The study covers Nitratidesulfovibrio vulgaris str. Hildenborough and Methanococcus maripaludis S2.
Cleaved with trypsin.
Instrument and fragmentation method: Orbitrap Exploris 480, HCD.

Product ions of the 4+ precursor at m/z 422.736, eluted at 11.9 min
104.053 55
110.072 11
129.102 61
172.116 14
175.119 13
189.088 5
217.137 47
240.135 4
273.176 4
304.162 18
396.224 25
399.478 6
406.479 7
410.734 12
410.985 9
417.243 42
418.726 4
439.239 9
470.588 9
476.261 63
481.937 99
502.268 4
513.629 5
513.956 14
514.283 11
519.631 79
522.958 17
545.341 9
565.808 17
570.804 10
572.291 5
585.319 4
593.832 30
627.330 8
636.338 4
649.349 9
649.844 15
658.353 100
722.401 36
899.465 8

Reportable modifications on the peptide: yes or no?
No modification to report.

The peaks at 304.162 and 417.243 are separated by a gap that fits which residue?
The difference is 113.081, which corresponds to leucine or isoleucine (L/I), residue mass 113.084.

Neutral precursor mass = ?
The value is 1686.915 Da, the product of (m/z − 1.00728) and 4.

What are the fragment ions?
- imm(M), 104.053
- y1, 175.119
- a2, 217.137
- y4^2, 273.176
- y2, 304.162
- y9^3, 396.224
- y3, 417.243
- y10^3, 439.239
- y11^3, 481.937
- b4, 502.268
- y12^3, 519.631
- y4, 545.341
- b9^2, 572.291
- y9-17^2, 585.319
- y9^2, 593.832
- b10^2, 636.338
- y10-18^2, 649.349
- y10-17^2, 649.844
- y10^2, 658.353
- y11^2, 722.401
- y7-18, 899.465

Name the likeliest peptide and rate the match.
{"MLKELRENEKIER": "99%"}